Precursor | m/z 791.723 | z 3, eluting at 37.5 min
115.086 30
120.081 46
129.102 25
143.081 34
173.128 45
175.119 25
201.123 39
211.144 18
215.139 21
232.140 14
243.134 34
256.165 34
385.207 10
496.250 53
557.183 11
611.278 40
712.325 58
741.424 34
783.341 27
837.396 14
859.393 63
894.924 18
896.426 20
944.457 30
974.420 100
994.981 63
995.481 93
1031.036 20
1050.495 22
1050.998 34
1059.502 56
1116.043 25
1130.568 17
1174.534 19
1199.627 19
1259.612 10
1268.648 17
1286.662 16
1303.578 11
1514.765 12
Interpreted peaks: 175.12 y1 +R, 496.25 y4 +YAS, 611.28 y5 +D, 712.33 y6 +T, 859.39 y7 +F, 974.42 y8 +D, 1174.53 y10 +SL, 1303.58 y11 +E, 894.92 y15(2+), 944.46 y16(2+) +V, 994.98 y17(2+) +T, 1059.50 y18(2+) +E, 1116.04 y19(2+) +L, 143.08 b2 +AA, 256.17 b3 +L, 385.21 b4 +E, 1199.63 b11, 1286.66 b12 +S, 1514.77 b14 +LD, 1050.50 y18-H2O(2+), 1051.00 y18-NH3(2+), 1268.65 b12-H2O, 115.09 a2, 173.13 int(TV-CO), 201.12 int(TV), 215.14 int(LT), 243.13 int(LE), 120.08 immonium F, 995.48 y17(2+) isotope
Peptide: AALETVDRLTESLDFTDYASR
Conf.: 99%
Modifications: none; Chemical formula: C102H161N27O38; Explained intensity: 83%; Species: Homo sapiens

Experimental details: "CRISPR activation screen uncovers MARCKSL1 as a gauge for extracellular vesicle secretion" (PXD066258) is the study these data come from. The biological source of the sample is Homo sapiens. Peptides were generated by digestion with trypsin. Fragmentation = HCD.